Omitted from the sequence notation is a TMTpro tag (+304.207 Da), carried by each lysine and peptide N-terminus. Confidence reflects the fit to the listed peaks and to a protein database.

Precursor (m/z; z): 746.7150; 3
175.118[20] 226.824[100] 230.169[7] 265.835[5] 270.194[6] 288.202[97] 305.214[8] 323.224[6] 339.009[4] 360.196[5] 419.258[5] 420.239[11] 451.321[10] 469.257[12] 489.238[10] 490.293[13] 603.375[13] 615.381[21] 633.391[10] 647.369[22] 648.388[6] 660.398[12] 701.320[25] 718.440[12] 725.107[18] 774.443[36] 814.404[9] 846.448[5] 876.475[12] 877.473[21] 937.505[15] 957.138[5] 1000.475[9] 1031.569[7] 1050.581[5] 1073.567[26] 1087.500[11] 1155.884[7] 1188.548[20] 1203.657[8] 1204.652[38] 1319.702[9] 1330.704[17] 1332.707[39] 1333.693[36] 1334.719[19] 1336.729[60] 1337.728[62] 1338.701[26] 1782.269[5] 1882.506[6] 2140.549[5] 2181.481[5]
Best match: NAIGNYITSGELPDENAR
Estimated confidence: confident, 99%
Mods: only the fixed ones
Molecular formula: C89[13C]7H153N25[15N]2O34
Monoisotopic mass: 2237.1249 Da
Cleavages seen: 14 of 17
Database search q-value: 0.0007
Stretches of unproven order: G10-E11, P13-D14, N16-A17
Explained peaks: 175.12 -> y1, 305.21 -> intact tag, 360.20 -> y3, 419.26 -> b1, 489.24 -> y4, 490.29 -> b2, 603.38 -> b3, 660.40 -> b4, 701.32 -> y6, 774.44 -> b5, 814.40 -> y7, 937.51 -> b6, 1000.48 -> y9, 1050.58 -> b7, 1087.50 -> y10, 1188.55 -> y11
Apparently also in the isolation window: GTLGQDVIDIR (2+, m/z 745.93): 288.20 -> y2, 615.38 -> y5, 633.39 -> b4, 876.48 -> b6, 1203.66 -> b9

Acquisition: Proteolytic enzyme: trypsin. The experiment used Orbitrap Fusion Lumos as its mass spectrometer.